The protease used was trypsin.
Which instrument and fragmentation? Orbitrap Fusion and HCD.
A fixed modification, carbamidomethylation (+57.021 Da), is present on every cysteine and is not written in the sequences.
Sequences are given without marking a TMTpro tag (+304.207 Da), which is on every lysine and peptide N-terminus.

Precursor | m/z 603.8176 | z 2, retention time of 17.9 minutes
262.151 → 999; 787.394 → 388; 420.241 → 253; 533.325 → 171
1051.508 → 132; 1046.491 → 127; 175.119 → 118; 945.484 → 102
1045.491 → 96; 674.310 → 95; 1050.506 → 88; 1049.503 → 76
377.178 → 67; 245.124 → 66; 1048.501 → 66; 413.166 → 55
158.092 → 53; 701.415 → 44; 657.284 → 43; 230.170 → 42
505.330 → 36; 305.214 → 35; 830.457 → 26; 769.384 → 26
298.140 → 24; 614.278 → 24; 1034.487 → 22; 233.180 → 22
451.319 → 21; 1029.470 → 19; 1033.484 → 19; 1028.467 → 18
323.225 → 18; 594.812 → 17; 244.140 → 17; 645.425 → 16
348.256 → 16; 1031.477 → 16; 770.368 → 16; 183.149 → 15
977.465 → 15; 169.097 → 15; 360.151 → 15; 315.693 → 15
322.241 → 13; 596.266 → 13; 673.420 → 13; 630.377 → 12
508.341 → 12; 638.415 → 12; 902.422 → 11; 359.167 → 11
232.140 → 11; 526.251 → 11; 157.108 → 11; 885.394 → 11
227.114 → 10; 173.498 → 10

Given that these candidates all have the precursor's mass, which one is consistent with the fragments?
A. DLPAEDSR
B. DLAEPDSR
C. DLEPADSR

Pick A, DLPAEDSR. Tally of matched b and y ions: 11 for A, 9 for B and 9 for C.

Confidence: 99%
Explained peaks: 157.108 is y1-H2O, 158.092 is y1-NH3, 169.097 is internal-PA, 175.119 is y1, 244.140 is y2-H2O, 245.124 is y2-NH3, 262.151 is y2, 298.140 is internal-PAE, 305.214 is intact tag, 359.167 is y3-H2O, 360.151 is y3-NH3, 377.178 is y3, 413.166 is internal-PAED, 420.241 is b1, 505.330 is a2, 533.325 is b2, 594.812 is precursor-H2O^2, 630.377 is b3, 657.284 is y6-NH3, 673.420 is a4, 674.310 is y6, 701.415 is b4, 769.384 is y7-H2O, 770.368 is y7-NH3, 787.394 is y7, 830.457 is b5, 945.484 is b6